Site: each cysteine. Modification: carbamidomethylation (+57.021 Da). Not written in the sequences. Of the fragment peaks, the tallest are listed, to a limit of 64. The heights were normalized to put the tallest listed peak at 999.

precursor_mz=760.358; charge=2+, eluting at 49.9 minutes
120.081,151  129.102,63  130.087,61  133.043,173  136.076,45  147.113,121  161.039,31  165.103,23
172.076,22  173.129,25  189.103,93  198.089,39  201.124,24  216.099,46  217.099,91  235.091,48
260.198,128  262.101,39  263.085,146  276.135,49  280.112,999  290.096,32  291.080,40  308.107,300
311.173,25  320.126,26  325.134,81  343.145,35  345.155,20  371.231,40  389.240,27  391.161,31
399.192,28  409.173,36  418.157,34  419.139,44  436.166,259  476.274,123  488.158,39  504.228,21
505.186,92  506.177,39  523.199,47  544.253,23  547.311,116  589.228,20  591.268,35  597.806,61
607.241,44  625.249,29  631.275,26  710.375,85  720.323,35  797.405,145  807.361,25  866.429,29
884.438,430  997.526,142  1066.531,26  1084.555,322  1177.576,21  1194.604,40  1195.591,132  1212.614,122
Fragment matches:
120.081  imm(F)
129.102  y1-H2O
130.087  y1-NH3
133.043  a1
136.076  imm(Y)
147.113  y1
173.129  internal SL-CO
198.089  internal QS-H2O
201.124  internal SL
216.099  internal QS
260.198  y2
276.135  internal FQ
280.112  a2
290.096  b2-H2O
308.107  b2
371.231  y3-H2O
389.240  y3
409.173  internal SSYA
418.157  b3-H2O
419.139  b3-NH3
436.166  b3
476.274  y4
505.186  b4-H2O
506.177  b4-NH3
523.199  b4
547.311  y5
597.806  y11-H2O++
710.375  y6
797.405  y7
866.429  y8-H2O
884.438  y8
997.526  y9
1084.555  y10
1194.604  y11-H2O
1195.591  y11-NH3
1212.614  y11
ID: CFQSLSSYASEIK
Conf.: 0.99
Bond coverage: 11 of 12; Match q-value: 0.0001; Measured neutral mass: 1518.701 Da

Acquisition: Sample details: organism: Arabidopsis thaliana; strain: Columbia; material: submerged culture medium; genotype: wild type; medium: B5 liquid medium with 1% sucrose; extract: Lys-C/trypsin digest. Cleavage enzyme: trypsin. Which instrument and fragmentation? Q Exactive and HCD.